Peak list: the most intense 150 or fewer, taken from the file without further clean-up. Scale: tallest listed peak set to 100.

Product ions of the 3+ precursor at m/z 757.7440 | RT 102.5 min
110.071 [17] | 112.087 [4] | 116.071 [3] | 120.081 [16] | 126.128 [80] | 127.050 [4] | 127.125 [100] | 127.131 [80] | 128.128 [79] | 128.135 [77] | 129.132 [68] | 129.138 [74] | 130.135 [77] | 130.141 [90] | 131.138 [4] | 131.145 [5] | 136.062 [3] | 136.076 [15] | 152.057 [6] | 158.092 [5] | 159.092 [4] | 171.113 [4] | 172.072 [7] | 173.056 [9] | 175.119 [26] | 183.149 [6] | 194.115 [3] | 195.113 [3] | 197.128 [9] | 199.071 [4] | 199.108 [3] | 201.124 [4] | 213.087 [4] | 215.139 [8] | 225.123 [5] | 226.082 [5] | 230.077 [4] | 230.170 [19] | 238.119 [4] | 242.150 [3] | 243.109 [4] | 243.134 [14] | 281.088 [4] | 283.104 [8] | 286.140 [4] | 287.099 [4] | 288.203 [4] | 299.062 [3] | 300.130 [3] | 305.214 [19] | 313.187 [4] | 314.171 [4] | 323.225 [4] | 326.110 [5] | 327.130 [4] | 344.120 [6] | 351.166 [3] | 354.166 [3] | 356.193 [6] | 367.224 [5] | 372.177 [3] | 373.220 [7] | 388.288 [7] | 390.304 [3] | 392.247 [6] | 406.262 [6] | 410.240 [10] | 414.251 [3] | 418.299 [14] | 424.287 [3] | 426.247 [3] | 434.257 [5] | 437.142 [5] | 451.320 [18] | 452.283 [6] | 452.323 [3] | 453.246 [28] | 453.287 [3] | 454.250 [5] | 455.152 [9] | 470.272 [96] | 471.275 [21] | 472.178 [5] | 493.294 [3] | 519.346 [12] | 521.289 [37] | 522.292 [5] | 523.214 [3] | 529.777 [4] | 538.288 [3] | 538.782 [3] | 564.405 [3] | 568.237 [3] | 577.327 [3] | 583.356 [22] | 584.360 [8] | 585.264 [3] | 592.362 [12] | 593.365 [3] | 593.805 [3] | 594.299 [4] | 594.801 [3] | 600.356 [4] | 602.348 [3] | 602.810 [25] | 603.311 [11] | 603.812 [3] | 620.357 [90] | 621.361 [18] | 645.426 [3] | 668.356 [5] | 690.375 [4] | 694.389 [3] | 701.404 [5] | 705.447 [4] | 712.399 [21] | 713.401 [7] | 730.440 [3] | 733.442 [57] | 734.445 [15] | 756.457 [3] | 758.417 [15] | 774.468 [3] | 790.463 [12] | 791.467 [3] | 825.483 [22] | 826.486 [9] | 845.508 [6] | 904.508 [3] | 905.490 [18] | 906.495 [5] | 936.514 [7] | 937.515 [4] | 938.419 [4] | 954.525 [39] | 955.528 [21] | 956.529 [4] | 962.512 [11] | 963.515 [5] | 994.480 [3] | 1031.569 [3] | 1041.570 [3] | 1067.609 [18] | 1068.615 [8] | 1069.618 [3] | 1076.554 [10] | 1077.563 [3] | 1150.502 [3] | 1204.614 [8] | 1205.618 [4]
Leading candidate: (tmtpro)-SEVIGDGNQIEIEIPPTR
Estimated probability: 99%
Competing matches: nothing close
PTMs: a TMTpro tag on the N-terminus; Mass error: +1.0 ppm; Share of listed intensity explained: 78%; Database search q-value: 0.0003; Organism: Homo sapiens; Precursor neutral mass: 2270.210 Da; Order not fixed by the main ion series: P16-T17
Marked peaks:
175.119: y1
373.220: y3
470.272: y4
583.356: y5
712.399: y6
825.483: y7
954.525: y8
1067.609: y9
392.247: b1
521.289: b2
620.357: b3
733.442: b4
790.463: b5
905.490: b6
962.512: b7
1076.554: b8
1204.614: b9
158.092: y1-NH3
356.193: y3-NH3
453.246: y4-NH3
694.389: y6-H2O
936.514: y8-H2O
602.348: b3-H2O
493.294: a2
592.362: a3
705.447: a4
171.113: internal IG
172.072: internal GN
173.056: internal GD
195.113: internal PP
199.108: internal PT
215.139: internal IE-CO
225.123: internal IE-H2O
230.077: internal GDG
242.150: internal QI
243.109: internal NQ
243.134: internal IE
286.140: internal IGD
287.099: internal DGN
300.130: internal GNQ
344.120: internal GDGN
354.166: internal EIE-H2O
372.177: internal EIE
112.087: imm(R-NH3)
305.214: tag ion
126.128: reporter ion
127.125: reporter ion
127.131: reporter ion
128.128: reporter ion
128.135: reporter ion
129.132: reporter ion
129.138: reporter ion
130.135: reporter ion
130.141: reporter ion
131.138: reporter ion
131.145: reporter ion
454.250: y4-NH3 M+1
471.275: y4 M+1
522.292: b2 M+1
584.360: y5 M+1
593.365: a3 M+1
621.361: b3 M+1
713.401: y6 M+1
734.445: b4 M+1
791.467: b5 M+1
826.486: y7 M+1
906.495: b6 M+1
937.515: y8-H2O M+1
955.528: y8 M+1
956.529: y8 M+2
963.515: b7 M+1
1068.615: y9 M+1
1069.618: y9 M+2
1077.563: b8 M+1
1205.618: b9 M+1

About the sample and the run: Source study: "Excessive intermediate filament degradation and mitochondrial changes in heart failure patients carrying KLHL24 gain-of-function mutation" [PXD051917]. Sampled organism(s): Homo sapiens. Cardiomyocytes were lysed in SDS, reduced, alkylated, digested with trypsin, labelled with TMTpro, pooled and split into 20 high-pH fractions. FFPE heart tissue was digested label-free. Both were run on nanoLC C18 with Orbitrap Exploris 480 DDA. The protein sample was treated with trypsin for digestion. Mass spectrometer Orbitrap Exploris 480, fragmentation HCD.